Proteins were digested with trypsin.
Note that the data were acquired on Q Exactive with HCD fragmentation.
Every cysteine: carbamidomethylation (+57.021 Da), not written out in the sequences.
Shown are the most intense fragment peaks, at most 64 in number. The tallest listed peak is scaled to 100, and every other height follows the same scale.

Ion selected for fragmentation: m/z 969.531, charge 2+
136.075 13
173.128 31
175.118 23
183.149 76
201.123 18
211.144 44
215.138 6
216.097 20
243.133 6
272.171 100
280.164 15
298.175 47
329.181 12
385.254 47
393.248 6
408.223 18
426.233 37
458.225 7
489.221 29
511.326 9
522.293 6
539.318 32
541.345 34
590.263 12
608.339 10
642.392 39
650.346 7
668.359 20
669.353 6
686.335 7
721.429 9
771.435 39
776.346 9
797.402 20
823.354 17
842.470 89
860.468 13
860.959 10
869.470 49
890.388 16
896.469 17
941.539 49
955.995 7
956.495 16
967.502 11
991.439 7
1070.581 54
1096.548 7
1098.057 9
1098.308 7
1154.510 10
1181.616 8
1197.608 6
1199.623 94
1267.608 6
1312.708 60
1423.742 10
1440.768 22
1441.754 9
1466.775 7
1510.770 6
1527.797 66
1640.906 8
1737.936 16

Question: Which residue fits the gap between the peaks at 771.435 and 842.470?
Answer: The gap amounts to 71.035; the matching residue is alanine (A) at residue mass 71.037.

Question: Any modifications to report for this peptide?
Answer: No, nothing to report.

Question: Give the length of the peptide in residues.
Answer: It has 18 residues.

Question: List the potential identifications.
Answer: SIPISQLEEVAETGVIPR - confident

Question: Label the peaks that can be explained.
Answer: a2 173.128; y1 175.118; internal-IP-CO 183.149; b2 201.123; internal-IP 211.144; internal-LE-CO 215.138; internal-SQ 216.097; internal-LE 243.133; y2 272.171; b3-H2O 280.164; b3 298.175; internal-ISQ 329.181; y3 385.254; b4-H2O 393.248; internal-PISQ 426.233; internal-SQLE 458.225; internal-PISQL 539.318; y5 541.345; b6-H2O 608.339; y6 642.392; internal-PISQLE 668.359; b7-H2O 721.429; y7 771.435; y8 842.470; y16-H2O++ 860.468; y16-NH3++ 860.959; y16++ 869.470; y9 941.539; y10 1070.581; y11-H2O 1181.616; y11 1199.623; y12 1312.708; y13-NH3 1423.742; y13 1440.768; y14-NH3 1510.770; y14 1527.797; y16 1737.936

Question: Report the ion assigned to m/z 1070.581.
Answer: m/z: 1070.581 | Ion: y10 | Description: the last 10 residues (EVAETGVIPR), charge 1+

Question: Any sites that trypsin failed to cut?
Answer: No missed sites.

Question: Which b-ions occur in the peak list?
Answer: b2 and b3.